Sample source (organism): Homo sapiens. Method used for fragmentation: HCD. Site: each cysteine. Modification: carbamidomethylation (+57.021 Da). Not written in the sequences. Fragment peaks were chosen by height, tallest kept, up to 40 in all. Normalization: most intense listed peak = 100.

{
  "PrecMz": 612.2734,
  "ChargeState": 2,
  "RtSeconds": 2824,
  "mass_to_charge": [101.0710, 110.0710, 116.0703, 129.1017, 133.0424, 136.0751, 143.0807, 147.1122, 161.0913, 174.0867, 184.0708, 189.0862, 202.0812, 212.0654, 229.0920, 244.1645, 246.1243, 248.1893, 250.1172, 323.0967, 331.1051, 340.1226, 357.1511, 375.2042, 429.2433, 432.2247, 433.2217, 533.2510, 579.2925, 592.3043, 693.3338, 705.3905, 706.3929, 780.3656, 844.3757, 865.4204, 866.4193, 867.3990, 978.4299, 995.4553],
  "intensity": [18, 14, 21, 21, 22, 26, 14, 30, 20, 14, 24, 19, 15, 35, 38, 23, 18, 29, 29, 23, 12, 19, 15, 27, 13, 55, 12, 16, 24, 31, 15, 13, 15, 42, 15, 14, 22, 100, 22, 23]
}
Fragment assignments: Imm-Q (101.0710); y1-H2O (129.1017); y1 (147.1122); int SN-CO (174.0867); int SN-H2O (184.0708); int SN (202.0812); b2-NH3 (212.0654); b2 (229.0920); b3-NH3 (340.1226); b3 (357.1511); y3 (375.2042); y4 (432.2247); y5 (579.2925); y6 (693.3338); y7 (780.3656); y8 (867.3990); y9-NH3 (978.4299); y9 (995.4553)
Top hit: NNQSSNFGPMK, probability 0.99
Formula: C50H78N16O18S
Calculated monoisotopic mass: 1222.5401 Da
Error: -6.4 ppm
Explained intensity: 56%
Backbone bonds with an ion: 8 of 10
Order not shown by the fragments: P9-M10